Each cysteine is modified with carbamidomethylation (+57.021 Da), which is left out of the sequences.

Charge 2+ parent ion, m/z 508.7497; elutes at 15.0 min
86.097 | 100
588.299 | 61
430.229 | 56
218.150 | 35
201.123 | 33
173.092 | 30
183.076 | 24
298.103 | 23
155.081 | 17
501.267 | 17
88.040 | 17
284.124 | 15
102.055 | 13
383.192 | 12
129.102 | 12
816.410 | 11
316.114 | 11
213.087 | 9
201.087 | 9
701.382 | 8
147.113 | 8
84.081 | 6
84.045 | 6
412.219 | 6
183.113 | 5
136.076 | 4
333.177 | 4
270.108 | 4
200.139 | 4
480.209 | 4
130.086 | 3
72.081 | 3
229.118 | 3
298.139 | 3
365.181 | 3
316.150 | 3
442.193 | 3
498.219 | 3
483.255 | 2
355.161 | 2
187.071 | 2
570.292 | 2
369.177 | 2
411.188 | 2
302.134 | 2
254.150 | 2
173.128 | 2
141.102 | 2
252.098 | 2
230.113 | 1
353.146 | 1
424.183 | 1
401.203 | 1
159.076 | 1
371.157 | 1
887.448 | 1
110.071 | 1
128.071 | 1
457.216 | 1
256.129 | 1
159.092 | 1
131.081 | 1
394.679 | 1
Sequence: EADISAPDAK
Confidence: 0.99
Formula: C42H69N11O18 | Share of listed intensity explained: 87% | Source protein: Acetate kinase (ackA, O52594) | Neutral mass: 1015.485 Da | Residues the ladder does not order: none
Annotation:
* 147.113 = y1
* 218.150 = y2
* 333.177 = y3
* 430.229 = y4
* 501.267 = y5
* 588.299 = y6
* 701.382 = y7
* 816.410 = y8
* 887.448 = y9
* 201.087 = b2
* 316.114 = b3
* 129.102 = y1-H2O
* 130.086 = y1-NH3
* 200.139 = y2-H2O
* 201.123 = y2-NH3
* 316.150 = y3-NH3
* 412.219 = y4-H2O
* 483.255 = y5-H2O
* 570.292 = y6-H2O
* 183.076 = b2-H2O
* 298.103 = b3-H2O
* 411.188 = b4-H2O
* 498.219 = b5-H2O
* 102.055 = a1
* 173.092 = a2
* 131.081 = int. SA-CO
* 159.076 = int. SA
* 187.071 = int. AD
* 213.087 = int. PD
* 229.118 = int. DI
* 256.129 = int. SAP
* 284.124 = int. APD
* 355.161 = int. APDA
* 371.157 = int. SAPD
* 84.045 = immonium E-H2O
* 84.081 = immonium K-NH3
* 86.097 = immonium L/I
* 88.040 = immonium D

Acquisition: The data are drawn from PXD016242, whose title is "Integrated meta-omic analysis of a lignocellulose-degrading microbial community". Sample conditions: organism: SEM1b microbial consortium (Ruminiclostridium thermocellum, Coprothermobacter proteolyticus, Methanothermobacter thermautotrophicus and others); material: cells from culture; medium: spruce cellulose medium; time: 23 h. Cleaved with trypsin. Spectra were acquired by HCD fragmentation; the instrument was Q Exactive.